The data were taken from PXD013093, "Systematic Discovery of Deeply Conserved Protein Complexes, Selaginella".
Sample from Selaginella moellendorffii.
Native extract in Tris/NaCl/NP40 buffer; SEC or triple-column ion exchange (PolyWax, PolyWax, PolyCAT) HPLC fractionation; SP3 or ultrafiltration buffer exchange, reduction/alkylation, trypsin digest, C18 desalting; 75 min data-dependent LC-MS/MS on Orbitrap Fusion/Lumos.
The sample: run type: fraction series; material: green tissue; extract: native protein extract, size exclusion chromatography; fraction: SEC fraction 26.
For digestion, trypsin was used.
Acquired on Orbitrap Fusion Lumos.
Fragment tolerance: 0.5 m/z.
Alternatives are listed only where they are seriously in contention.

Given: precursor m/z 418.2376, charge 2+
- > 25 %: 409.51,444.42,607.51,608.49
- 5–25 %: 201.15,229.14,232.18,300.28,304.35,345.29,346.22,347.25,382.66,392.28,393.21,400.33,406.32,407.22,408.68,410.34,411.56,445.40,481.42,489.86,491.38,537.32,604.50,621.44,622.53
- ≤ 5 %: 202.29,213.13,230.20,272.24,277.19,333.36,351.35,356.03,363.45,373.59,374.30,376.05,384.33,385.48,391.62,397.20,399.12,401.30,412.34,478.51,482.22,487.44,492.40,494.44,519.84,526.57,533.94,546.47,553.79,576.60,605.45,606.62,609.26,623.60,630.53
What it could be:
1) DLYVLGR - 0.95
Formula: C38H62N10O11
Calculated monoisotopic mass: 834.4600 Da
Share of listed intensity explained: 57%
Bonds covered: 4 of 6
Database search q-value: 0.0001
Observed mass: 834.461 Da
Ion assignments: 201.15 is a2, 229.14 is b2, 232.18 is y2, 345.29 is y3, 374.30 is b3-H2O, 392.28 is b3, 409.51 is p-H2O++, 444.42 is y4, 445.40 is y4 13C, 491.38 is b4, 492.40 is b4 13C, 604.50 is b5, 605.45 is b5 13C, 607.51 is y5, 608.49 is y5 13C